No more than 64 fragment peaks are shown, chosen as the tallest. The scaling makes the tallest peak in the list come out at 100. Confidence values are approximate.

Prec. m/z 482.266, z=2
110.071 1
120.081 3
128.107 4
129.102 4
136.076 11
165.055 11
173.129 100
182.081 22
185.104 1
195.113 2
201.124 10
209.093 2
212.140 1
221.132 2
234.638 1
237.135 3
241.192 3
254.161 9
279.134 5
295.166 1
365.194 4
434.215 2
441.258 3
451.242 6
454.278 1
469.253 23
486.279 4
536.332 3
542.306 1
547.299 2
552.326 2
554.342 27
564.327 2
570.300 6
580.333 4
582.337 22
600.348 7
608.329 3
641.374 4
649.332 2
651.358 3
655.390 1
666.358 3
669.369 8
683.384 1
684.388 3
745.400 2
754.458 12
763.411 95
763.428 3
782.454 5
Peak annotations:
y1 +Y	182.081
y2 +L	295.166
y5 +RQS	666.358
y6 +P	763.411
b2 +SI	201.124
b4 +PR	454.278
b5 +Q	582.337
b6 +S	669.369
b7 +L	782.454
y5-NH3	649.332
y6-H2O	745.400
b5-H2O	564.327
b6-H2O	651.358
a2	173.129
a5	554.342
a6	641.374
a7	754.458
internal-PR	254.161
internal-PRQS	469.253
Y immonium	136.076
Candidate: SIPRQSLY
Estimated confidence: confident, 99%
Could also be: none found
Molecular formula: C43H70N12O13 | Calculated mass: 962.5185 Da | Explained intensity: 79% | From protein: Phosphoethanolamine N-methyltransferase 2 (pmt-2, Q22993) | Species: Caenorhabditis elegans | Order taken from the database: S1-I2

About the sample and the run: The origin of the sample is Caenorhabditis elegans. Recorded for this sample: strain: syp-4::ha(ie29); gfp::cosa-1(meIs8); genotype: HA-tagged SYP-4, GFP-tagged COSA-1; material: meiotic nuclei from germline; time: young adult (48 hours after L1); medium: peptone-enriched nematode growth medium with E. coli OP50; treatment: bait: anti-HA antibody (SYP-4::HA); extract: anti-HA immunoprecipitation, in-gel digestion. Protein cleavage by chymotrypsin.